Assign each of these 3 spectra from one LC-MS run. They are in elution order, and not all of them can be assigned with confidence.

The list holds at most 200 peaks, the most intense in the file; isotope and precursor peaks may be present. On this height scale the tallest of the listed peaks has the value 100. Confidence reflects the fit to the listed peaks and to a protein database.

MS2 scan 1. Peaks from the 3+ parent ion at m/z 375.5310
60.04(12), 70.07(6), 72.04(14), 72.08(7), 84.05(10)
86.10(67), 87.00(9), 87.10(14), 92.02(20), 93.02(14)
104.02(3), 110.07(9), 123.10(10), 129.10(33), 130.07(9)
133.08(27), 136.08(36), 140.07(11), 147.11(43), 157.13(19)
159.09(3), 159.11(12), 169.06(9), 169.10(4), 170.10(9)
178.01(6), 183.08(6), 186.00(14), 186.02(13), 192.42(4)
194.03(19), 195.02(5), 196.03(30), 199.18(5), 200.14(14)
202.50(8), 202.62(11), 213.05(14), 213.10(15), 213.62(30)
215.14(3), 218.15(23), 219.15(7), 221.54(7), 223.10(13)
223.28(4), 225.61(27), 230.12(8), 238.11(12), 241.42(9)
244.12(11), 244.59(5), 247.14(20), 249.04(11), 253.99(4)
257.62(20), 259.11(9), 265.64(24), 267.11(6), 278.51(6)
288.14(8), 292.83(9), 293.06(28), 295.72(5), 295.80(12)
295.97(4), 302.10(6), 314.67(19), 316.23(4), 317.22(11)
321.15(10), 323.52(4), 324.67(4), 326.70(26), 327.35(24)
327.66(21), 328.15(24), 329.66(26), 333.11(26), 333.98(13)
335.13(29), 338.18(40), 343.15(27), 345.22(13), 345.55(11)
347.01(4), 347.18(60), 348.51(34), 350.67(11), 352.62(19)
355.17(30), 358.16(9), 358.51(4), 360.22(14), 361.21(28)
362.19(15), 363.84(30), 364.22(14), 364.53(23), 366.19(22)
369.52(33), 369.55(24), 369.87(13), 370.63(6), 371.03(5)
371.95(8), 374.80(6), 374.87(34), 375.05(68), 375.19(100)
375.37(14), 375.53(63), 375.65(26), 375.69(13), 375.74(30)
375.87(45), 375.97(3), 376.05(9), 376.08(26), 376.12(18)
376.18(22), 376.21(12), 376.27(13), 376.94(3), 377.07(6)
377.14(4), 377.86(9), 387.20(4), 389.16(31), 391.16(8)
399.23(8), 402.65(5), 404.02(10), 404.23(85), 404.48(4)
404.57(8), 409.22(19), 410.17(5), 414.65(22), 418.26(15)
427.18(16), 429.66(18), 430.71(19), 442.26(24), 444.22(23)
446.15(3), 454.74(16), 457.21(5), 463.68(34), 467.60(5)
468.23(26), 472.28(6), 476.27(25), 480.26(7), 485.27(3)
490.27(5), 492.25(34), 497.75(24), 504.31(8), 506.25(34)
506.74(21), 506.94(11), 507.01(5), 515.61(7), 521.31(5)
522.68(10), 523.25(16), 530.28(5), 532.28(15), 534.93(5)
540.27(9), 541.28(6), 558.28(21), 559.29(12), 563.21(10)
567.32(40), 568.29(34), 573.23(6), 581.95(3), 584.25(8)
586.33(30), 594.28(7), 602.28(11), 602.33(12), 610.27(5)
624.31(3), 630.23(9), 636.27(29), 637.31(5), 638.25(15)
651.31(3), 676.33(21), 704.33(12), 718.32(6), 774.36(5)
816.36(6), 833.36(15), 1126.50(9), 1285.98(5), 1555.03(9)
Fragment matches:
147.11	y1 +K
218.15	y2 +A
404.23	y3 +W
202.62	y3^2+
327.66	y5^2+ +SY
506.25	y8^2+ +KDN
558.28	b5
129.10	y1-H2O
200.14	y2-H2O
387.20	y3-NH3
170.10	b3-H2O^2+
540.27	b5-H2O
704.33	b6-NH3
369.52	precursor-H2O^3+
86.10	immonium L/I
136.08	immonium Y
541.28	b5-H2O 13C
559.29	b5 13C
Putative peptide: LKDNSYWAK [0.70]
Observed mass: 1123.571 Da

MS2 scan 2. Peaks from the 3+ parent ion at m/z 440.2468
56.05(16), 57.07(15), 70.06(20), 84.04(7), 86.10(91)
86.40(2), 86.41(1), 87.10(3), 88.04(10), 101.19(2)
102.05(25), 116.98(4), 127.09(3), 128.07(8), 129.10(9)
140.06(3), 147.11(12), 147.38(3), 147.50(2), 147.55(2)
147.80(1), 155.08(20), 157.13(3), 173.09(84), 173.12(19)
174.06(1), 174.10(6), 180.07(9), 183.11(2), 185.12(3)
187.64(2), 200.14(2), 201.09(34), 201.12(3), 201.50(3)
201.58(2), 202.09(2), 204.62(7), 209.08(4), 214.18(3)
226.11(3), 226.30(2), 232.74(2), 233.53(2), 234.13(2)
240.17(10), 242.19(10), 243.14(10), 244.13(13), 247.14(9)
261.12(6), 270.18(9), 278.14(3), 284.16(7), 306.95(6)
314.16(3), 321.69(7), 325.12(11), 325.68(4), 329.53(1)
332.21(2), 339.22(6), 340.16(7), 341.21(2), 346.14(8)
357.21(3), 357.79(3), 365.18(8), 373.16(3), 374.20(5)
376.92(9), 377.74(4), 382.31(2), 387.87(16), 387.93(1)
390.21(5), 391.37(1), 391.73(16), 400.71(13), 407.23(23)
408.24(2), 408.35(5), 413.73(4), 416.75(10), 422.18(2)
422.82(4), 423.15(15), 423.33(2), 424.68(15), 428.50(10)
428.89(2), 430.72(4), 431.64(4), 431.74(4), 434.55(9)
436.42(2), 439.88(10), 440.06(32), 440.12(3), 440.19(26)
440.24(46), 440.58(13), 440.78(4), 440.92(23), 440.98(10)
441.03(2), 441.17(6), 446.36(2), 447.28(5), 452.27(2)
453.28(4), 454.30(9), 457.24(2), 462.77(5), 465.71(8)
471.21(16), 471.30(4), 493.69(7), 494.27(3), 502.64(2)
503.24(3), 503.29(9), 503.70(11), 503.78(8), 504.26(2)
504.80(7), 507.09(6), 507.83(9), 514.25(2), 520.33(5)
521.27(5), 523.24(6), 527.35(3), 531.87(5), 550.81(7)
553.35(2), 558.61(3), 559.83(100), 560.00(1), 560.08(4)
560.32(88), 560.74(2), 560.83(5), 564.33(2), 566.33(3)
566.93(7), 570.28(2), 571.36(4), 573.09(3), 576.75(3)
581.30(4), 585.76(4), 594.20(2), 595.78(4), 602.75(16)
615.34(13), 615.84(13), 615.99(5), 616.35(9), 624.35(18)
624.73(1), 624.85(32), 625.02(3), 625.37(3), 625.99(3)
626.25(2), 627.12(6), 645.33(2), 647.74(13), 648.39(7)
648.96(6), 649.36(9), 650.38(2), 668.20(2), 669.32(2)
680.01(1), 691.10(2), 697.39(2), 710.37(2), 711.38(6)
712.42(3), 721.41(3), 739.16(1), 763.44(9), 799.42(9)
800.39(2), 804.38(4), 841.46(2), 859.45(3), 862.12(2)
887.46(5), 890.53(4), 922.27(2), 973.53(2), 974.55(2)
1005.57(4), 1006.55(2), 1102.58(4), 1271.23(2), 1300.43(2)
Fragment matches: no assignments
Putative peptide: unknown
Observed mass: 1317.719 Da

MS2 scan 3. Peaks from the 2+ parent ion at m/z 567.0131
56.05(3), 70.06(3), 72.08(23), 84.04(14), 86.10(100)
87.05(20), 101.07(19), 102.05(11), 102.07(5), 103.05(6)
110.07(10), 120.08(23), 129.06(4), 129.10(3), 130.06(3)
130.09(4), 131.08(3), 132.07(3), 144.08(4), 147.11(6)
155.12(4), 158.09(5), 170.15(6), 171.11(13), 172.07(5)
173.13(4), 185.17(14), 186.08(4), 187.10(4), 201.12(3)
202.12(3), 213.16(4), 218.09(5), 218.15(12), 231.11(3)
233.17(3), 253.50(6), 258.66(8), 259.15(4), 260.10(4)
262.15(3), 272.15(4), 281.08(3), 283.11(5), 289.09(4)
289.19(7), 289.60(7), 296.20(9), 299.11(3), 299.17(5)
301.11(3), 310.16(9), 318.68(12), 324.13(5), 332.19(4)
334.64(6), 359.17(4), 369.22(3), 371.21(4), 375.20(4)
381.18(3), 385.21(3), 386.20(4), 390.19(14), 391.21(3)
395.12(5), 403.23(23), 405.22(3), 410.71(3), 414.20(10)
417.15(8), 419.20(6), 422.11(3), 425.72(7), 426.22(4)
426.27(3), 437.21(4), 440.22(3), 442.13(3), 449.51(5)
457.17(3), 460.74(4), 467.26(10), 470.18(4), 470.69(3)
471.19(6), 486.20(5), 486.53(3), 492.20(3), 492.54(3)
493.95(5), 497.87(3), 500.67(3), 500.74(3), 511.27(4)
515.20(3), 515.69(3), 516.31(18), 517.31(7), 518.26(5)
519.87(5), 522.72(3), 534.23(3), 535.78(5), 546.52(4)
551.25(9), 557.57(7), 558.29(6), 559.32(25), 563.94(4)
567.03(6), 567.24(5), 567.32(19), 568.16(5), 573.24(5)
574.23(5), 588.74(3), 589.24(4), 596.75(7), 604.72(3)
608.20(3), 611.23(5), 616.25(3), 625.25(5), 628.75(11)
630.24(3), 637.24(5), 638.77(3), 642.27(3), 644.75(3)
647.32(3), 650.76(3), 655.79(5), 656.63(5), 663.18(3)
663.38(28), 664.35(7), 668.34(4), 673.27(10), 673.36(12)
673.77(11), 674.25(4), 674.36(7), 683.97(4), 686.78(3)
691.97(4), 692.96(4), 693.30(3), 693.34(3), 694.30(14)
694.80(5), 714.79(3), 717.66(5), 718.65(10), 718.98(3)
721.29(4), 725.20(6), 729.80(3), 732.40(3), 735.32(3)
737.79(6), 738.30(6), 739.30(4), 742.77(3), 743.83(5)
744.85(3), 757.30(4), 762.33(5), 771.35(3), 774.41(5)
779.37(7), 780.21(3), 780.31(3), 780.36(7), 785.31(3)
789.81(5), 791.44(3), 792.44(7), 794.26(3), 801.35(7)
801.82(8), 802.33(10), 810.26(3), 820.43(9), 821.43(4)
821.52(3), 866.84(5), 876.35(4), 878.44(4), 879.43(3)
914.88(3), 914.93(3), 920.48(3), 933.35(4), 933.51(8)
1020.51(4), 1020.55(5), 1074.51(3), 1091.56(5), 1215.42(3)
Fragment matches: no assignments
Putative peptide: unknown
Observed mass: 1132.012 Da

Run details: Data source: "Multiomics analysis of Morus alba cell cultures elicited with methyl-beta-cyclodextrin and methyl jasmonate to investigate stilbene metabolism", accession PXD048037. Sample origin: Morus alba. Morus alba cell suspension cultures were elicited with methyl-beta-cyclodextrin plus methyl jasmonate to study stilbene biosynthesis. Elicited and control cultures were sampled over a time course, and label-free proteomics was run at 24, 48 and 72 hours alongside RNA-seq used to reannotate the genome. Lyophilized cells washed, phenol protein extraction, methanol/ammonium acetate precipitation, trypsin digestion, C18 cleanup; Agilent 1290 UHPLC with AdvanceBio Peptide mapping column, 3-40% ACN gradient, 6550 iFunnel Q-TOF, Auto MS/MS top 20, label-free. Sample conditions: material: suspension culture cells; extract: total protein, phenol extraction, tryptic digest. Proteins were subjected to digestion with trypsin. For these measurements the instrument was 6550 iFunnel Q-TOF LC/MS and fragmentation was done by CID.